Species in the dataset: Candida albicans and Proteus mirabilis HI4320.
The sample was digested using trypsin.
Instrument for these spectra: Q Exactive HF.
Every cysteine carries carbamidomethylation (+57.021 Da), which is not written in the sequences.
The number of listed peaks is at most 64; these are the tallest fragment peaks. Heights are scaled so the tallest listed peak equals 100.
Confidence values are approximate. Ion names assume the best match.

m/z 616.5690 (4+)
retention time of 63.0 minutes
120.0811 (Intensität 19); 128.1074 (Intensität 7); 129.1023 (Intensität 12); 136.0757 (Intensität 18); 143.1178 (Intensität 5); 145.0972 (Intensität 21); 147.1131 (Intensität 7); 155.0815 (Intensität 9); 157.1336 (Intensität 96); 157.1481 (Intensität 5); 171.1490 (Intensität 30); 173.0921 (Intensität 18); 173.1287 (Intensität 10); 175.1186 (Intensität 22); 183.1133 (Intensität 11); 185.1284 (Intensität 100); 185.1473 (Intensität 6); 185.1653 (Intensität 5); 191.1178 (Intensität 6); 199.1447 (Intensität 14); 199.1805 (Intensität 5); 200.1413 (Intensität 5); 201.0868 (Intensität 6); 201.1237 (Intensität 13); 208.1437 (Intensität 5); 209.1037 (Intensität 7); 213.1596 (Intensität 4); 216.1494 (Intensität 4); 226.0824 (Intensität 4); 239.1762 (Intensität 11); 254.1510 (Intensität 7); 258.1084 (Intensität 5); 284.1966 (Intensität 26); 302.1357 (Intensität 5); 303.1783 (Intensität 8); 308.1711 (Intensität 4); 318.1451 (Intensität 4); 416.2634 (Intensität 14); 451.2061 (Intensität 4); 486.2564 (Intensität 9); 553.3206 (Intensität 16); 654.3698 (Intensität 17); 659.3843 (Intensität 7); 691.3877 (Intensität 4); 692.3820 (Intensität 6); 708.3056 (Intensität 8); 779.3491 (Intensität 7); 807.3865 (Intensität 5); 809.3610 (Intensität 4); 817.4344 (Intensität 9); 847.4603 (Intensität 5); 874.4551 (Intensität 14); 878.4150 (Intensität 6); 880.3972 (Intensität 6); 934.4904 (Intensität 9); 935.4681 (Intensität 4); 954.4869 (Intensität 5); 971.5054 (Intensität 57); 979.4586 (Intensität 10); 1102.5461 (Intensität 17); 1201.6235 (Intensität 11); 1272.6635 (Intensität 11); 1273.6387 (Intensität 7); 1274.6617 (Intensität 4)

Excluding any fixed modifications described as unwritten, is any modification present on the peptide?
No modification to report.

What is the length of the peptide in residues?
The peptide is 22 residues long.

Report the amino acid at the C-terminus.
That is arginine (R).

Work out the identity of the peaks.
175.1186 (y1) | 303.1783 (y2) | 416.2634 (y3) | 553.3206 (y4) | 654.3698 (y5) | 817.4344 (y6) | 874.4551 (y7) | 971.5054 (y8) | 486.2564 (y8 2+) | 1102.5461 (y9) | 1201.6235 (y10) | 1272.6635 (y11) | 185.1284 (b2) | 284.1966 (b3) | 954.4869 (y8-NH3) | 157.1336 (a2) | 145.0972 (int(TA-CO)) | 155.0815 (int(PG)) | 171.1490 (int(VV-CO)) | 173.0921 (int(TA)) | 173.1287 (int(VT-CO)) | 183.1133 (int(VT-H2O)) | 185.1653 (int(LV-CO)) | 199.1447 (int(VV)) | 201.0868 (int(AE)) | 201.1237 (int(VT)) | 209.1037 (int(HA)) | 213.1596 (int(LV)) | 258.1084 (int(EQ)) | 302.1357 (int(TAE)) | 308.1711 (int(HAV)) | 318.1451 (int(PGY)) | 451.2061 (int(NQHA)) | 136.0757 (immonium Y)

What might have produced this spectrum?
ALVVTAEQNQHAVMPGYTHLQR (firm)

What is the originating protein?
Argininosuccinate lyase (argH, B4F1G9, Proteus mirabilis), residues 138 to 159.

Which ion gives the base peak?
The peak at m/z 185.1284 belongs to b2, i.e. the first 2 residues (AL), charge 1+.